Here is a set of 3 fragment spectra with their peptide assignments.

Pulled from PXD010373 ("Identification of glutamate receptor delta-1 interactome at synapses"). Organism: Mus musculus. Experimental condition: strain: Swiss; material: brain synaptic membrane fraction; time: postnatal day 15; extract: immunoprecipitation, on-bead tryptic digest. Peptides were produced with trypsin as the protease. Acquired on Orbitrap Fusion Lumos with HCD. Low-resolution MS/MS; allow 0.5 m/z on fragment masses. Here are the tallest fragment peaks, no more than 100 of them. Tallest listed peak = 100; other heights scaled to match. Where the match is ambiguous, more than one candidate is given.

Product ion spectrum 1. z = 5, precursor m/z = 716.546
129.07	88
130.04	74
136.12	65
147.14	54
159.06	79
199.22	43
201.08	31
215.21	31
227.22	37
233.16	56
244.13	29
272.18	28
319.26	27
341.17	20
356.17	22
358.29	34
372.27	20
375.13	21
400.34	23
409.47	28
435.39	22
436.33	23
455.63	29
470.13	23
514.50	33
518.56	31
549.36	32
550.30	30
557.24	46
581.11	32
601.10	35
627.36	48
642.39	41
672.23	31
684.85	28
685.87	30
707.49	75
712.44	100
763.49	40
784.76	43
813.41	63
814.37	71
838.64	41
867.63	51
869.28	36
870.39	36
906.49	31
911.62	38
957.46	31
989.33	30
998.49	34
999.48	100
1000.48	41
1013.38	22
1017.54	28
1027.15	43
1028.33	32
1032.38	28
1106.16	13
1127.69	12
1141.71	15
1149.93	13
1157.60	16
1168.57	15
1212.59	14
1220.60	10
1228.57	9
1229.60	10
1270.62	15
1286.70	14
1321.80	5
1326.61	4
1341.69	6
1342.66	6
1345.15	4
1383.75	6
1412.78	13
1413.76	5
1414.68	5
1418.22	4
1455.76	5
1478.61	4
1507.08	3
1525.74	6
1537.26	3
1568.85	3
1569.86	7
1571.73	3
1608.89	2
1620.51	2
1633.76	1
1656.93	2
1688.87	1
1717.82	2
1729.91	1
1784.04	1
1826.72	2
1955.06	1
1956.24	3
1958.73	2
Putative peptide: FLKEAGHGTQKEEIPEEELAEDVEEIDHAER as its M+1 isotope
How sure: 99%
Other contenders: -
Formula: C153H237N41O58 | Monoisotopic mass: 3576.6856 Da | Explained intensity: 16% | Cleavages seen: 12 of 30 | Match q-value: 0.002
Assigned peaks:
ion	m/z
a2	233.16
y5	627.36
b18²⁺	1027.15
y13²⁺	763.49
y7	869.28
y8	998.49
y9²⁺	549.36
y7²⁺	435.39
y3	375.13
b3-NH3	372.27
y10	1212.59
y12	1412.78
y11 13C	1342.66
y11	1341.69
y13	1525.74
b13	1455.76
y12 13C	1413.76
b12	1326.61
b14	1568.85

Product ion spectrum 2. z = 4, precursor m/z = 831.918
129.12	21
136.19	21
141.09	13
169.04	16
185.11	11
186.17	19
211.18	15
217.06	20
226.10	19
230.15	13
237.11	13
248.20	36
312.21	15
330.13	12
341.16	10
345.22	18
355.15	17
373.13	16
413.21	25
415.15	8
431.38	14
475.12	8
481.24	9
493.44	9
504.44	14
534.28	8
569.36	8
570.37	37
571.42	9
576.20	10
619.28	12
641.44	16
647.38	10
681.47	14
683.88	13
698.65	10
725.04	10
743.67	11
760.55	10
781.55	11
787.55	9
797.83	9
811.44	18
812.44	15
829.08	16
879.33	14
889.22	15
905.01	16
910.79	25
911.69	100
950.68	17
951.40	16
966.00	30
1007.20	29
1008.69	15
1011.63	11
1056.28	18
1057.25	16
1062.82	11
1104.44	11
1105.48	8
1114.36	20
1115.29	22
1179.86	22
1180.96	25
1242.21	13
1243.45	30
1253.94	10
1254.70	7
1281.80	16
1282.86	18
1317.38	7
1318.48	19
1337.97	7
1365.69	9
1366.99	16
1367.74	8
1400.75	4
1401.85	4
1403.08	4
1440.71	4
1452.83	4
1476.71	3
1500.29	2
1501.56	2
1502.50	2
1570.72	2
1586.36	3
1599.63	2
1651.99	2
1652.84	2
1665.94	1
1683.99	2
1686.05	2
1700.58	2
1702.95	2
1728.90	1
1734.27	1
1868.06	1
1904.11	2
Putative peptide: TDITYPAGFMDVISIDKTGENFRLIYDTK as its M+1 isotope
How sure: 90%
Other contenders: -
Formula: C150H231N35O48S | Monoisotopic mass: 3322.6431 Da | Explained intensity: 25% | Cleavages seen: 11 of 28
Assigned peaks:
ion	m/z
y2	248.20
y17²⁺	1007.20
b4-H2O	413.21
y20²⁺	1179.86
immonium Y	136.19
y1-H2O	129.12
y19²⁺	1114.36
b2	217.06
y3-H2O	345.22
y16²⁺	950.68
y22²⁺	1281.80
b3-H2O	312.21
b4	431.38
y2-H2O	230.15
b3	330.13
b5-H2O	576.20
y24²⁺	1365.69
y23²⁺	1317.38

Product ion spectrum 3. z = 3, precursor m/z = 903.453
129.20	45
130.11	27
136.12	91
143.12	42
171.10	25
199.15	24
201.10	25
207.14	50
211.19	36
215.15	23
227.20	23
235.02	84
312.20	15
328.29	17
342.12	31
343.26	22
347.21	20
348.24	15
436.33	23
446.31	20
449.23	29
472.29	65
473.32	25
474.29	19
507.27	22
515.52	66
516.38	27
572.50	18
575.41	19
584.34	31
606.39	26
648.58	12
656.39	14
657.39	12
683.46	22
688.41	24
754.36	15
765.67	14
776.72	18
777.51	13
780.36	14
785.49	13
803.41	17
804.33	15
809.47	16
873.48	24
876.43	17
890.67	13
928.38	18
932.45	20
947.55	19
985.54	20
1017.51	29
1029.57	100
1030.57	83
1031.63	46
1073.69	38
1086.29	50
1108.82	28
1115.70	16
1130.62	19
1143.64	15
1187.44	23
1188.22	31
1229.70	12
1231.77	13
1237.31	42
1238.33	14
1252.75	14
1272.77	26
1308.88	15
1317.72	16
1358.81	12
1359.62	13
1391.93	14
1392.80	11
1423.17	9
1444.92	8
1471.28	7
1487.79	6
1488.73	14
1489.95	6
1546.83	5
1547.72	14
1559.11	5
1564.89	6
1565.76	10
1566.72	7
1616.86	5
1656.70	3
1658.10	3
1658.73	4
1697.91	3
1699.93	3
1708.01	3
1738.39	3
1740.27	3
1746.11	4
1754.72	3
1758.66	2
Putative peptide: YAVDILTWEKESELPEDLEVAEK as its M+2 isotope
How sure: 99%
Other contenders: -
Formula: C122H188N26O43 | Monoisotopic mass: 2705.3324 Da | Explained intensity: 34% | Cleavages seen: 13 of 22 | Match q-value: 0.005
Assigned peaks:
ion	m/z
y9	1029.57
immonium Y	136.12
b2	235.02
y9 13C	1030.57
y9²⁺	515.52
a2	207.14
y1-H2O	129.20
b4	449.23
y6	688.41
y20²⁺	1187.44
y8	932.45
y3	347.21
y4	446.31
y5	575.41
y7	803.41
y7-H2O	785.49
y12	1358.81
y13	1487.79
b13	1564.89
b13-H2O	1546.83